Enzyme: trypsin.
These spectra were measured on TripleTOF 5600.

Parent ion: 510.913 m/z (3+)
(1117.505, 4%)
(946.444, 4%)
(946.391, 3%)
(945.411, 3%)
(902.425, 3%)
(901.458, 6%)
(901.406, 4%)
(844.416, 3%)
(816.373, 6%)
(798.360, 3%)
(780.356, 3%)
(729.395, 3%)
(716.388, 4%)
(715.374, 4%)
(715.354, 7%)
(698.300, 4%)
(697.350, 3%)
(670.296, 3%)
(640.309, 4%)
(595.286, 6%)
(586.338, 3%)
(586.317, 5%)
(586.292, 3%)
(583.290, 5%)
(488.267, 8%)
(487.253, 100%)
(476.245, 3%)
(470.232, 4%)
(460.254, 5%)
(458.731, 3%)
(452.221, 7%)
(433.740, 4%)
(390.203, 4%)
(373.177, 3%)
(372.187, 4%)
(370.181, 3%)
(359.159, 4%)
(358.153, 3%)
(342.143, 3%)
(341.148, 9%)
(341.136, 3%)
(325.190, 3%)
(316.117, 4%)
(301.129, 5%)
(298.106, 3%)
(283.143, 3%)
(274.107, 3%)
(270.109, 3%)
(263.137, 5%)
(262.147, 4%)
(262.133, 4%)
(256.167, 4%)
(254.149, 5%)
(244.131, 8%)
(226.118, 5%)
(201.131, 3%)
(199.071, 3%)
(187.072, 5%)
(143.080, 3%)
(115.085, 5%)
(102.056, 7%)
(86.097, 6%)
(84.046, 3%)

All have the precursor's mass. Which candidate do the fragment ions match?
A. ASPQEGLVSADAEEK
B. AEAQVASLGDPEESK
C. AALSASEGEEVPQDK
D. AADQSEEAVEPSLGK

Select C (AALSASEGEEVPQDK).

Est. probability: 0.99
What each peak is:
imm(E-H2O): 84.046
imm(L/I): 86.097
imm(E): 102.056
a(2): 115.085
b(2): 143.080
internal EG: 187.072
internal PQ: 226.118
y(4)++: 244.131
b(3): 256.167
internal SEG: 274.107
internal EGE-H2O: 298.106
internal EGE: 316.117
b(4)-H2O: 325.190
internal PQD: 341.148
y(3)-H2O: 372.187
y(3)-NH3: 373.177
y(3): 390.203
y(4)-NH3: 470.232
y(4): 487.253
y(5): 586.317
y(6)-H2O: 697.350
y(6): 715.354
b(9)-H2O: 798.360
b(9): 816.373
y(7): 844.416
b(10): 945.411
y(10): 1117.505